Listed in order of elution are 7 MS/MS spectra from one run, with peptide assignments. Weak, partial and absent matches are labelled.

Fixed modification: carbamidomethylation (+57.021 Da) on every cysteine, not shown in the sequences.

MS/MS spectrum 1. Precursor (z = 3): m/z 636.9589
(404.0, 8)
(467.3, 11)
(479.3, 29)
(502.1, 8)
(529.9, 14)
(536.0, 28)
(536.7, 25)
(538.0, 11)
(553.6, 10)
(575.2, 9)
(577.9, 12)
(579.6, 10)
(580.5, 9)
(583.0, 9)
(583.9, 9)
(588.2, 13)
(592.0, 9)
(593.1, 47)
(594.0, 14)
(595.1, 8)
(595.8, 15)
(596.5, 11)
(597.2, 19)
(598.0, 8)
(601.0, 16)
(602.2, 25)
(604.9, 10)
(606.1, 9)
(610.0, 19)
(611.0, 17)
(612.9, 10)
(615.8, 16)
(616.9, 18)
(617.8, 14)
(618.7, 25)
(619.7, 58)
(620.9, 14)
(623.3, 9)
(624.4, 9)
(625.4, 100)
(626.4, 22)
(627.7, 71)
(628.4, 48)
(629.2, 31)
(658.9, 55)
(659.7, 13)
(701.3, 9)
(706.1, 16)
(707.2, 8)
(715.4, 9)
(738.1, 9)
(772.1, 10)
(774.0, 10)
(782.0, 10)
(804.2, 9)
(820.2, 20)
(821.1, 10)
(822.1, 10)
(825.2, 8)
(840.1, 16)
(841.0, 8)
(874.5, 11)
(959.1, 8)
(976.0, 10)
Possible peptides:
  SGGQSEEEATLNLNAM[+15.9949]NK (strong, 90%)
Modifications: oxidation on M16 | Order not shown by the fragments: S1-E8, A9-L11, N14-K18
What each peak is:
(404.0, 8) ?
(467.3, 11) ?
(479.3, 29) ?
(502.1, 8) ?
(529.9, 14) ?
(536.0, 28) ?
(536.7, 25) ?
(538.0, 11) ?
(553.6, 10) ?
(575.2, 9) ?
(577.9, 12) ?
(579.6, 10) ?
(580.5, 9) ?
(583.0, 9) ?
(583.9, 9) ?
(588.2, 13) ?
(592.0, 9) ?
(593.1, 47) y5
(594.0, 14) y5+i
(595.1, 8) ?
(595.8, 15) ?
(596.5, 11) ?
(597.2, 19) ?
(598.0, 8) ?
(601.0, 16) ?
(602.2, 25) b12²⁺
(604.9, 10) ?
(606.1, 9) ?
(610.0, 19) ?
(611.0, 17) ?
(612.9, 10) ?
(615.8, 16) ?
(616.9, 18) ?
(617.8, 14) ?
(618.7, 25) ?
(619.7, 58) ?
(620.9, 14) ?
(623.3, 9) ?
(624.4, 9) ?
(625.4, 100) ?
(626.4, 22) ?
(627.7, 71) ?
(628.4, 48) ?
(629.2, 31) ?
(658.9, 55) b13²⁺
(659.7, 13) ?
(701.3, 9) ?
(706.1, 16) y6
(707.2, 8) y6+i
(715.4, 9) ?
(738.1, 9) ?
(772.1, 10) ?
(774.0, 10) ?
(782.0, 10) ?
(804.2, 9) b8
(820.2, 20) y7
(821.1, 10) y7+i
(822.1, 10) ?
(825.2, 8) ?
(840.1, 16) ?
(841.0, 8) ?
(874.5, 11) ?
(959.1, 8) ?
(976.0, 10) ?

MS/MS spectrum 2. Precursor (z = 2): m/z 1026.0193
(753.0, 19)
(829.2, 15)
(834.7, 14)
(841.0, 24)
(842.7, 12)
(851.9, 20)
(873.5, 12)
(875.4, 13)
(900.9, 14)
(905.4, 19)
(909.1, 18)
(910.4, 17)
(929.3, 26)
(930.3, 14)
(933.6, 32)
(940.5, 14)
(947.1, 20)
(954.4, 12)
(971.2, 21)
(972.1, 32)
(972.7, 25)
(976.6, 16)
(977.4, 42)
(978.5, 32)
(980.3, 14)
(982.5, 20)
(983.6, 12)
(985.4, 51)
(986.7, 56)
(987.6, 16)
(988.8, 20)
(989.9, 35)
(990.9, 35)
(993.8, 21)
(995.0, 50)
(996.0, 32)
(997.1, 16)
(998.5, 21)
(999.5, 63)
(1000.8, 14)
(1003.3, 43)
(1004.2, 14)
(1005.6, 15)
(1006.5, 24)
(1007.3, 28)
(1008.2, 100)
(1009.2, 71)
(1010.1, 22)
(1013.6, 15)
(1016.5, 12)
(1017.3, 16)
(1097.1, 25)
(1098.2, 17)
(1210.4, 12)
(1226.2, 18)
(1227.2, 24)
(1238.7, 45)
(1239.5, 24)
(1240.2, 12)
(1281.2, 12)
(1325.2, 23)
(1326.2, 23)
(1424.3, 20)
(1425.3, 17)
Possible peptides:
  GQAGAEIVVESTGVFTDKDK (weak, 60%)
  anything else (weak, 40%)
What each peak is:
(753.0, 19) ?
(829.2, 15) ?
(834.7, 14) ?
(841.0, 24) ?
(842.7, 12) ?
(851.9, 20) ?
(873.5, 12) ?
(875.4, 13) ?
(900.9, 14) ?
(905.4, 19) ?
(909.1, 18) ?
(910.4, 17) ?
(929.3, 26) ?
(930.3, 14) ?
(933.6, 32) y18²⁺
(940.5, 14) ?
(947.1, 20) ?
(954.4, 12) b10
(971.2, 21) ?
(972.1, 32) ?
(972.7, 25) ?
(976.6, 16) ?
(977.4, 42) ?
(978.5, 32) ?
(980.3, 14) ?
(982.5, 20) ?
(983.6, 12) ?
(985.4, 51) ?
(986.7, 56) ?
(987.6, 16) ?
(988.8, 20) ?
(989.9, 35) ?
(990.9, 35) ?
(993.8, 21) ?
(995.0, 50) ?
(996.0, 32) ?
(997.1, 16) ?
(998.5, 21) ?
(999.5, 63) ?
(1000.8, 14) ?
(1003.3, 43) ?
(1004.2, 14) ?
(1005.6, 15) ?
(1006.5, 24) ?
(1007.3, 28) ?
(1008.2, 100) ?
(1009.2, 71) ?
(1010.1, 22) ?
(1013.6, 15) ?
(1016.5, 12) ?
(1017.3, 16) prec-H2O²⁺
(1097.1, 25) ?
(1098.2, 17) ?
(1210.4, 12) ?
(1226.2, 18) ?
(1227.2, 24) ?
(1238.7, 45) ?
(1239.5, 24) ?
(1240.2, 12) ?
(1281.2, 12) ?
(1325.2, 23) ?
(1326.2, 23) ?
(1424.3, 20) ?
(1425.3, 17) ?

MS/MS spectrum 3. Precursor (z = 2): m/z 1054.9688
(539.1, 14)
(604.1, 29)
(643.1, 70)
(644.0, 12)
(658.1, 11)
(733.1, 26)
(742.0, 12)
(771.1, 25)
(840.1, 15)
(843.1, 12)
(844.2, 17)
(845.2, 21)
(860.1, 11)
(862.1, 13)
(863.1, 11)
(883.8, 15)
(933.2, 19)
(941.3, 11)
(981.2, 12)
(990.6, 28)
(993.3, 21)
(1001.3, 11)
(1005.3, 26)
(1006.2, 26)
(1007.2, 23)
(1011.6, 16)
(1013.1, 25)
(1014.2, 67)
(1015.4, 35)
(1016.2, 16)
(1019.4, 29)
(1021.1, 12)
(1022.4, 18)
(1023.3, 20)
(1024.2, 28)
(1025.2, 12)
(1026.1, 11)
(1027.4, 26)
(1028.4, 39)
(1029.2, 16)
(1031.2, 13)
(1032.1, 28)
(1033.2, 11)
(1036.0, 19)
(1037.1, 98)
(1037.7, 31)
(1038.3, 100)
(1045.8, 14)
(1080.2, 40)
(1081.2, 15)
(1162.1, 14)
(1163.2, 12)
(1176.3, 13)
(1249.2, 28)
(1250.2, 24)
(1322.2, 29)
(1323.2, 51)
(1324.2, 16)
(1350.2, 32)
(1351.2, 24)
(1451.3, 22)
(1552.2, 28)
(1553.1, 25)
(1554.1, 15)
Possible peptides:
  DNLTLW[+15.9949]TSDNAEEGGDDIK (strong, 90%)
Modifications: oxidation on W6 | Order not shown by the fragments: D1-L3, T4-W6, D9-N10, G14-K19
What each peak is:
(539.1, 14) b5-H2O
(604.1, 29) y6
(643.1, 70) ?
(644.0, 12) ?
(658.1, 11) ?
(733.1, 26) y7
(742.0, 12) b6-NH3
(771.1, 25) ?
(840.1, 15) ?
(843.1, 12) b7-NH3
(844.2, 17) y8-H2O
(845.2, 21) y8-NH3
(860.1, 11) b7
(862.1, 13) y8
(863.1, 11) ?
(883.8, 15) y16²⁺
(933.2, 19) y9
(941.3, 11) ?
(981.2, 12) ?
(990.6, 28) ?
(993.3, 21) ?
(1001.3, 11) ?
(1005.3, 26) ?
(1006.2, 26) ?
(1007.2, 23) ?
(1011.6, 16) ?
(1013.1, 25) ?
(1014.2, 67) ?
(1015.4, 35) ?
(1016.2, 16) ?
(1019.4, 29) ?
(1021.1, 12) ?
(1022.4, 18) ?
(1023.3, 20) ?
(1024.2, 28) ?
(1025.2, 12) ?
(1026.1, 11) ?
(1027.4, 26) ?
(1028.4, 39) ?
(1029.2, 16) ?
(1031.2, 13) ?
(1032.1, 28) ?
(1033.2, 11) ?
(1036.0, 19) ?
(1037.1, 98) ?
(1037.7, 31) ?
(1038.3, 100) ?
(1045.8, 14) prec-H2O²⁺
(1080.2, 40) ?
(1081.2, 15) ?
(1162.1, 14) y11
(1163.2, 12) y11+i
(1176.3, 13) b10
(1249.2, 28) y12
(1250.2, 24) y12+i
(1322.2, 29) ?
(1323.2, 51) ?
(1324.2, 16) ?
(1350.2, 32) y13
(1351.2, 24) y13+i
(1451.3, 22) ?
(1552.2, 28) ?
(1553.1, 25) ?
(1554.1, 15) ?

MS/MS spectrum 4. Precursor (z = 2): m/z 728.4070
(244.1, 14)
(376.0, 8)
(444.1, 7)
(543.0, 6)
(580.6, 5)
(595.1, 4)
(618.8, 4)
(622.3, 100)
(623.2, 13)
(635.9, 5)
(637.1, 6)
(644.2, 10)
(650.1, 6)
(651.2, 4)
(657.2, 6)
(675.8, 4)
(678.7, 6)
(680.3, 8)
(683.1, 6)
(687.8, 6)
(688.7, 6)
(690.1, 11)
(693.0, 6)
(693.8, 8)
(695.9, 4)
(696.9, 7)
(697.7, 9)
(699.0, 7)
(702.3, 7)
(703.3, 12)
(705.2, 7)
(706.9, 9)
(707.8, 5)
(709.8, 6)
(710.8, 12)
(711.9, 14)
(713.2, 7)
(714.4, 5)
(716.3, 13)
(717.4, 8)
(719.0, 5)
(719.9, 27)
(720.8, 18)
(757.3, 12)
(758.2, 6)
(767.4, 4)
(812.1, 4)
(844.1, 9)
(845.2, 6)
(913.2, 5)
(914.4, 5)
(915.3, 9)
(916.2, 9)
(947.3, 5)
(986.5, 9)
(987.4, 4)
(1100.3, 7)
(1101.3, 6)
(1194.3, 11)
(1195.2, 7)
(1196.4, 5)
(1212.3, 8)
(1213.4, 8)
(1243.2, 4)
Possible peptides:
  [+27.9949]-ASLENGVLTVTVPK (moderate, 80%)
  anything else (very weak, 20%)
What each peak is:
(244.1, 14) y2
(376.0, 8) ?
(444.1, 7) y4
(543.0, 6) ?
(580.6, 5) ?
(595.1, 4) ?
(618.8, 4) ?
(622.3, 100) ?
(623.2, 13) ?
(635.9, 5) ?
(637.1, 6) ?
(644.2, 10) y6
(650.1, 6) ?
(651.2, 4) ?
(657.2, 6) ?
(675.8, 4) ?
(678.7, 6) y13²⁺
(680.3, 8) ?
(683.1, 6) ?
(687.8, 6) ?
(688.7, 6) ?
(690.1, 11) ?
(693.0, 6) ?
(693.8, 8) ?
(695.9, 4) ?
(696.9, 7) ?
(697.7, 9) ?
(699.0, 7) ?
(702.3, 7) ?
(703.3, 12) ?
(705.2, 7) ?
(706.9, 9) ?
(707.8, 5) ?
(709.8, 6) ?
(710.8, 12) ?
(711.9, 14) ?
(713.2, 7) ?
(714.4, 5) ?
(716.3, 13) ?
(717.4, 8) ?
(719.0, 5) ?
(719.9, 27) ?
(720.8, 18) ?
(757.3, 12) y7
(758.2, 6) y7+i
(767.4, 4) ?
(812.1, 4) b8
(844.1, 9) ?
(845.2, 6) ?
(913.2, 5) b9
(914.4, 5) ?
(915.3, 9) ?
(916.2, 9) ?
(947.3, 5) ?
(986.5, 9) ?
(987.4, 4) ?
(1100.3, 7) ?
(1101.3, 6) ?
(1194.3, 11) b12-H2O
(1195.2, 7) b12-H2O+i
(1196.4, 5) ?
(1212.3, 8) b12
(1213.4, 8) ?
(1243.2, 4) ?

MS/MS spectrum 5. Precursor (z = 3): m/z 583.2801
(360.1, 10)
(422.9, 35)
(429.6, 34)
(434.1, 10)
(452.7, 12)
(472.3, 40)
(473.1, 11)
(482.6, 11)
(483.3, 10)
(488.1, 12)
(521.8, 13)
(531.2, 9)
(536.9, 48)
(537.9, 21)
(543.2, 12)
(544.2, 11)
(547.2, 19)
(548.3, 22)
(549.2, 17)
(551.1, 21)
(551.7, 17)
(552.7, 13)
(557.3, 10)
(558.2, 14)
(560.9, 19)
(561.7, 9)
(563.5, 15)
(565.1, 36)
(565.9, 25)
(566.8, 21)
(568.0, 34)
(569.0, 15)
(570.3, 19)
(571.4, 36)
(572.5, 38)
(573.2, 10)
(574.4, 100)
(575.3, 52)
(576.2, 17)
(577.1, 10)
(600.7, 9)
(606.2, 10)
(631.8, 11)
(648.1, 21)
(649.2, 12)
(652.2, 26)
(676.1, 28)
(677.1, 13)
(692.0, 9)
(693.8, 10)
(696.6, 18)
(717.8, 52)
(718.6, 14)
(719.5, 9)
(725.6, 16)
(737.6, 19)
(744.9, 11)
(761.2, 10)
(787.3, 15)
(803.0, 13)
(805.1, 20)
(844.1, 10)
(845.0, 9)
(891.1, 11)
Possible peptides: unassigned

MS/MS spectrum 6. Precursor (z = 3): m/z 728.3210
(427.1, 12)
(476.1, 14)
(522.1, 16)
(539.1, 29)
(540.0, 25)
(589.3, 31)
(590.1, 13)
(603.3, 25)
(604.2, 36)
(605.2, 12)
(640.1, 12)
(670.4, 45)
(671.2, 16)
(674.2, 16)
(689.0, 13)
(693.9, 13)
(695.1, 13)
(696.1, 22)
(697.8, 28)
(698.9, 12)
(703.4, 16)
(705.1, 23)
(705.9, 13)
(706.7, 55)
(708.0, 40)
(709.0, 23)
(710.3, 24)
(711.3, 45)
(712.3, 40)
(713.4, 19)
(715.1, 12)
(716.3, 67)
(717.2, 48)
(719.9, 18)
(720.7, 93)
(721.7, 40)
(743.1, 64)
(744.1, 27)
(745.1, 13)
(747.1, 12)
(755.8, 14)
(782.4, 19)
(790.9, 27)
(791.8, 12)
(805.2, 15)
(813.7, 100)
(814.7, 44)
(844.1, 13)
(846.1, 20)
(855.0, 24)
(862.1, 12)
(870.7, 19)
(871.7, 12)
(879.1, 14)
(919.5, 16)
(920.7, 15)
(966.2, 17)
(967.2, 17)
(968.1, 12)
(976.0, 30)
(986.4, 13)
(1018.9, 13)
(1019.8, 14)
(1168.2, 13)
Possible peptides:
  DNLTLWTSDM[+15.9949]QDDGADEIK (strong, 85%)
  anything else (very weak, 15%)
Modifications: oxidation on M10 | Order not shown by the fragments: D1-T4, S8-I18
What each peak is:
(427.1, 12) ?
(476.1, 14) ?
(522.1, 16) ?
(539.1, 29) ?
(540.0, 25) ?
(589.3, 31) ?
(590.1, 13) ?
(603.3, 25) ?
(604.2, 36) ?
(605.2, 12) ?
(640.1, 12) ?
(670.4, 45) y12²⁺
(671.2, 16) ?
(674.2, 16) ?
(689.0, 13) ?
(693.9, 13) ?
(695.1, 13) ?
(696.1, 22) ?
(697.8, 28) ?
(698.9, 12) ?
(703.4, 16) ?
(705.1, 23) ?
(705.9, 13) ?
(706.7, 55) ?
(708.0, 40) ?
(709.0, 23) ?
(710.3, 24) ?
(711.3, 45) ?
(712.3, 40) ?
(713.4, 19) ?
(715.1, 12) ?
(716.3, 67) ?
(717.2, 48) ?
(719.9, 18) ?
(720.7, 93) y13²⁺
(721.7, 40) ?
(743.1, 64) b6
(744.1, 27) b6+i
(745.1, 13) ?
(747.1, 12) ?
(755.8, 14) ?
(782.4, 19) ?
(790.9, 27) ?
(791.8, 12) ?
(805.2, 15) ?
(813.7, 100) y14²⁺
(814.7, 44) ?
(844.1, 13) ?
(846.1, 20) ?
(855.0, 24) ?
(862.1, 12) ?
(870.7, 19) y15²⁺
(871.7, 12) ?
(879.1, 14) ?
(919.5, 16) ?
(920.7, 15) ?
(966.2, 17) ?
(967.2, 17) ?
(968.1, 12) ?
(976.0, 30) ?
(986.4, 13) ?
(1018.9, 13) b18²⁺
(1019.8, 14) ?
(1168.2, 13) ?

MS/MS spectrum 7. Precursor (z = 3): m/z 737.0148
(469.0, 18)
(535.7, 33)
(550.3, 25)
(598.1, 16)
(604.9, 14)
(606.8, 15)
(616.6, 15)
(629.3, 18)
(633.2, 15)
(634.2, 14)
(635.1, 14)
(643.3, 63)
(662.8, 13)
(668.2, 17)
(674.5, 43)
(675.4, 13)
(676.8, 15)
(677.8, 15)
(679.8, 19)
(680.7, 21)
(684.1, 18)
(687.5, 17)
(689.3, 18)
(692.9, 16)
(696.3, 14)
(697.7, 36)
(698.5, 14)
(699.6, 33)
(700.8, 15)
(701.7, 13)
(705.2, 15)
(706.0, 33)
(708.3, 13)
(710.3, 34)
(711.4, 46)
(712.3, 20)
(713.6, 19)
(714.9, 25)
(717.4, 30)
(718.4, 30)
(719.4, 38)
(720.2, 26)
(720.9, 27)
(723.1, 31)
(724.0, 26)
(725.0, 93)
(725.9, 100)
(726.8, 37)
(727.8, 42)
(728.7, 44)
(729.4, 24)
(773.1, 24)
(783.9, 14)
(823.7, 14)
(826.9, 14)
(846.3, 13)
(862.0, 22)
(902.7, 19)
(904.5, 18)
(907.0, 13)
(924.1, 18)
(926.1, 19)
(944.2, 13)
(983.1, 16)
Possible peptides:
  GLSMSSTFIGNSTSIQEM[+15.9949]FR (weak, 40%)
  anything else (weak, 60%)
What each peak is:
(469.0, 18) ?
(535.7, 33) ?
(550.3, 25) ?
(598.1, 16) y4
(604.9, 14) ?
(606.8, 15) ?
(616.6, 15) ?
(629.3, 18) ?
(633.2, 15) ?
(634.2, 14) ?
(635.1, 14) ?
(643.3, 63) y11²⁺
(662.8, 13) ?
(668.2, 17) ?
(674.5, 43) ?
(675.4, 13) ?
(676.8, 15) ?
(677.8, 15) ?
(679.8, 19) ?
(680.7, 21) ?
(684.1, 18) ?
(687.5, 17) ?
(689.3, 18) ?
(692.9, 16) ?
(696.3, 14) ?
(697.7, 36) ?
(698.5, 14) ?
(699.6, 33) ?
(700.8, 15) ?
(701.7, 13) ?
(705.2, 15) ?
(706.0, 33) ?
(708.3, 13) ?
(710.3, 34) ?
(711.4, 46) ?
(712.3, 20) ?
(713.6, 19) ?
(714.9, 25) ?
(717.4, 30) ?
(718.4, 30) ?
(719.4, 38) ?
(720.2, 26) ?
(720.9, 27) ?
(723.1, 31) ?
(724.0, 26) ?
(725.0, 93) ?
(725.9, 100) ?
(726.8, 37) ?
(727.8, 42) ?
(728.7, 44) ?
(729.4, 24) ?
(773.1, 24) ?
(783.9, 14) ?
(823.7, 14) ?
(826.9, 14) ?
(846.3, 13) ?
(862.0, 22) ?
(902.7, 19) ?
(904.5, 18) ?
(907.0, 13) ?
(924.1, 18) ?
(926.1, 19) ?
(944.2, 13) ?
(983.1, 16) ?

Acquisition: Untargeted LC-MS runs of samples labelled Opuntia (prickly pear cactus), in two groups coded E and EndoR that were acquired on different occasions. Digestion enzyme: trypsin. Ion dissociation was performed by CID. MS2 resolution: low (0.5 m/z tolerance).